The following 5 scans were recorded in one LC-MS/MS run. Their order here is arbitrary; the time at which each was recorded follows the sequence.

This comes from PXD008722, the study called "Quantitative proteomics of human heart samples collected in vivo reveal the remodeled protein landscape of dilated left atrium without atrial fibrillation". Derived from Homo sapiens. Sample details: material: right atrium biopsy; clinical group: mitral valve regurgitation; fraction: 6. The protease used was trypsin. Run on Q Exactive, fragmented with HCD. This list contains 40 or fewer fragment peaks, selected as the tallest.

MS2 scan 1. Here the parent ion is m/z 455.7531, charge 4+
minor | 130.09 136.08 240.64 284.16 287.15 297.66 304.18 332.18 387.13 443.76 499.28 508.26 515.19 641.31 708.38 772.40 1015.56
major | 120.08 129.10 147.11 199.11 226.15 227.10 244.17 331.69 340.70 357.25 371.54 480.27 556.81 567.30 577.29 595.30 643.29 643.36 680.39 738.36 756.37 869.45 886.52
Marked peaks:
| m/z | ion |
|---|---|
| 147.11 | y1 +K |
| 244.17 | y2 +P |
| 357.25 | y3 +L |
| 886.52 | y7 |
| 443.76 | y7++ |
| 1015.56 | y8 +E |
| 556.81 | y9++ +P |
| 371.54 | y9+++ |
| 304.18 | b2 +FR |
| 508.26 | b4 +GF |
| 595.30 | b5 +S |
| 708.38 | b6 +I |
| 129.10 | y1-H2O |
| 130.09 | y1-NH3 |
| 226.15 | y2-H2O |
| 499.28 | y8-H2O++ |
| 287.15 | b2-NH3 |
| 577.29 | b5-H2O |
| 480.27 | a4 |
| 567.30 | a5 |
| 680.39 | a6 |
| 199.11 | int PE-CO |
| 227.10 | int PE |
| 387.13 | int PEC[Carbamidomethyl] |
| 515.19 | int PEC[Carbamidomethyl]Q |
| 643.29 | int PEC[Carbamidomethyl]QK |
| 756.37 | int PEC[Carbamidomethyl]QKL |
| 120.08 | F immonium |
Putative IDs:
1) FRGFSIPEC[Carbamidomethyl]QKLLPK (confidence 99%)
Recorded at 40.4 min

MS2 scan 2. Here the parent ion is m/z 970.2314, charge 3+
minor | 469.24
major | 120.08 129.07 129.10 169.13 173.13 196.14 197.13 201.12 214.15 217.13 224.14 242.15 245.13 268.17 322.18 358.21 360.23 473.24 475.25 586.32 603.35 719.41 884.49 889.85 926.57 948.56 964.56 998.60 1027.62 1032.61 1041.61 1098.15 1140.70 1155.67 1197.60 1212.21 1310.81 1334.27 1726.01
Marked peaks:
| m/z | ion |
|---|---|
| 360.23 | y4 |
| 475.25 | y5 +D |
| 603.35 | y6 +K |
| 926.57 | y9 +PII |
| 1027.62 | y10 +T |
| 1140.70 | y11 +L |
| 1310.81 | y13 +GL |
| 1726.01 | y17 |
| 948.56 | y19++ +AV |
| 1041.61 | y21++ +SV |
| 1098.15 | y22++ +I |
| 1155.67 | y23++ +D |
| 1212.21 | y24++ +I |
| 1334.27 | y26++ +PF |
| 889.85 | y26+++ |
| 242.15 | b2 +QL |
| 129.10 | y1-H2O |
| 201.12 | y2-NH3 |
| 586.32 | y6-NH3 |
| 1032.61 | y21-H2O++ |
| 224.14 | b2-H2O |
| 322.18 | b3-NH3 |
| 469.24 | b4-NH3 |
| 214.15 | a2 |
| 217.13 | int PF-CO |
| 245.13 | int PF |
| 358.21 | int LPF |
| 473.24 | int PFID |
| 120.08 | F immonium |
Putative IDs:
1) QLPFIDISVAVATDKGLLTPIIKDAAAK (confidence 99%)
Recorded at 56.3 min

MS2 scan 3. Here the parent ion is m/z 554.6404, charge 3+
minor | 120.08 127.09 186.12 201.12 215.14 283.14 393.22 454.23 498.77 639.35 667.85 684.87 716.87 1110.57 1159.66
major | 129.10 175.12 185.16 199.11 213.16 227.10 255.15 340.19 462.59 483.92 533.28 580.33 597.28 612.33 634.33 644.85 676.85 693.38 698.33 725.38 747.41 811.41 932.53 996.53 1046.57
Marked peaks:
| m/z | ion |
|---|---|
| 175.12 | y1 +R |
| 393.22 | y3 +AF |
| 597.28 | y5 +GM[Oxidation] |
| 698.33 | y6 +T |
| 811.41 | y7 +L |
| 996.53 | y9 +GK |
| 498.77 | y9++ |
| 1110.57 | y10 +N |
| 612.33 | y11++ +L |
| 676.85 | y12++ +E |
| 725.38 | y13++ +P |
| 483.92 | y13+++ |
| 213.16 | b2 +VI |
| 533.28 | y5-CH4SO |
| 634.33 | y6-CH4SO |
| 747.41 | y7-CH4SO |
| 932.53 | y9-CH4SO |
| 1046.57 | y10-CH4SO |
| 1159.66 | y11-CH4SO |
| 580.33 | y11-CH4SO++ |
| 644.85 | y12-CH4SO++ |
| 667.85 | y12-H2O++ |
| 693.38 | y13-CH4SO++ |
| 716.87 | y13-NH3++ |
| 185.16 | a2 |
| 186.12 | int GK |
| 199.11 | int PE-CO |
| 215.14 | int LT |
| 227.10 | int PE |
| 340.19 | int IPE |
| 454.23 | int PELN |
| 639.35 | int PELNGK |
| 120.08 | F immonium |
Putative IDs:
1) VIPELNGKLTGM[Oxidation]AFR (confidence 99%)
Recorded at 39.1 min

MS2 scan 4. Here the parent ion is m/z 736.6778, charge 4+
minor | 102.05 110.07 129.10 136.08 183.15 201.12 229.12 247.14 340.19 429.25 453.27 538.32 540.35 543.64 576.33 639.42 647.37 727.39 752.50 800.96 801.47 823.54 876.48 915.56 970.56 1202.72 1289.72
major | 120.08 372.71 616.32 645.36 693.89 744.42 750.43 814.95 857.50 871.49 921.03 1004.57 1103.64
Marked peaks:
| m/z | ion |
|---|---|
| 576.33 | y4 |
| 647.37 | y5 +A |
| 744.42 | y6 +P |
| 372.71 | y6++ |
| 857.50 | y7 +L |
| 429.25 | y7++ |
| 1004.57 | y8 +F |
| 1103.64 | y9 +V |
| 1202.72 | y10 +V |
| 540.35 | b5 |
| 639.42 | b6 +V |
| 752.50 | b7 +I |
| 823.54 | b8 +A |
| 538.32 | b10++ +HD |
| 1289.72 | b12 +VD |
| 645.36 | b12++ |
| 693.89 | b13++ +P |
| 750.43 | b14++ +I |
| 814.95 | b15++ +E |
| 543.64 | b15+++ |
| 871.49 | b16++ +L |
| 921.03 | b17++ +V |
| 970.56 | b18++ +V |
| 129.10 | y1-H2O |
| 727.39 | y6-NH3 |
| 247.14 | int VF |
| 340.19 | int PIE |
| 453.27 | int PIEL |
| 102.05 | E immonium |
| 110.07 | H immonium |
| 120.08 | F immonium |
Putative IDs:
1) KAQLVVIAHDVDPIELVVFLPALC[Carbamidomethyl]RK (confidence 99%)
Recorded at 55.1 min

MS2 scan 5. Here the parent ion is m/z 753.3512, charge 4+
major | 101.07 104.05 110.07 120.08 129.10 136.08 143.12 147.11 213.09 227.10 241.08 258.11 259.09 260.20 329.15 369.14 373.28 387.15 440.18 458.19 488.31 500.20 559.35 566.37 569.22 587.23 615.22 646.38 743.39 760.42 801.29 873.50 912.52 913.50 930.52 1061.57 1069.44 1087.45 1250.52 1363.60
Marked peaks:
| m/z | ion |
|---|---|
| 147.11 | y1 +K |
| 260.20 | y2 +L |
| 373.28 | y3 +L |
| 488.31 | y4 +D |
| 559.35 | y5 +A |
| 646.38 | y6 +S |
| 760.42 | y7 +N |
| 873.50 | y8 +L |
| 930.52 | y9 +G |
| 1061.57 | y10 +M |
| 259.09 | b2 +EE |
| 387.15 | b3 +Q |
| 458.19 | b4 +A |
| 587.23 | b5 +E |
| 1069.44 | b20++ |
| 129.10 | y1-H2O |
| 743.39 | y7-NH3 |
| 912.52 | y9-H2O |
| 913.50 | y9-NH3 |
| 241.08 | b2-H2O |
| 369.14 | b3-H2O |
| 440.18 | b4-H2O |
| 569.22 | b5-H2O |
| 213.09 | int PD |
| 227.10 | int EP |
| 258.11 | int EQ |
| 329.15 | int EQA |
| 500.20 | int PDGTE |
| 615.22 | int PDGTED |
| 101.07 | Q immonium |
| 104.05 | M immonium |
| 136.08 | Y immonium |
Putative IDs:
1) EEQAEPDGTEDADKSAYLMGLNSADLLK (confidence 99%)
Recorded at 51.9 min